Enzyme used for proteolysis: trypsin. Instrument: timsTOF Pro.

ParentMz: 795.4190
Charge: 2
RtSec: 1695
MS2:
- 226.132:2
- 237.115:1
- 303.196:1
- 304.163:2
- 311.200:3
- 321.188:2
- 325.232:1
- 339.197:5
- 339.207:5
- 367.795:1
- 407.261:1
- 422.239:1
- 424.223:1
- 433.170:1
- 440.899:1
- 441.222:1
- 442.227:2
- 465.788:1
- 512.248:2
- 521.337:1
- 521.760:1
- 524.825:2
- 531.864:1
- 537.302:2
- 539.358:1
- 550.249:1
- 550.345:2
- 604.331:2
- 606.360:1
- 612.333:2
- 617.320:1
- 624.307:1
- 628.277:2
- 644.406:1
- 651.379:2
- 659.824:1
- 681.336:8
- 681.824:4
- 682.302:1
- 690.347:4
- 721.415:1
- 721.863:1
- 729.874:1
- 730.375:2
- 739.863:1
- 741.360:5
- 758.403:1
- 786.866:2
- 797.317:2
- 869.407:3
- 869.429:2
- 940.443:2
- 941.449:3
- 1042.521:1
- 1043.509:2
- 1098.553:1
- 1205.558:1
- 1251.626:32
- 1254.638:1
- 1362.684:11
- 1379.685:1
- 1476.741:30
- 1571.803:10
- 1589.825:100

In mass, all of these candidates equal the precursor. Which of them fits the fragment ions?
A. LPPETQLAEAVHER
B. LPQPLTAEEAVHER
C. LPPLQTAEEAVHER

B, that is, LPQPLTAEEAVHER. Matched b and y fragment ions: 5 for A, 10 for B and 8 for C.

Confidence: 0.99
Ion assignments: y2 304.163 | b3-H2O 321.188 | b3 339.207 | y3 441.222 | y9-H2O++ 512.248 | internal PQPLT 537.302 | y11-H2O++ 617.320 | y12-H2O++ 681.336 | y12-NH3++ 681.824 | y12++ 690.347 | b7 721.415 | y13-H2O++ 729.874 | y13-H2O++ isotope 730.375 | y7 869.407 | y8 940.443 | y11 1251.626 | y12 1379.685 | y13 1476.741 | parent 1589.825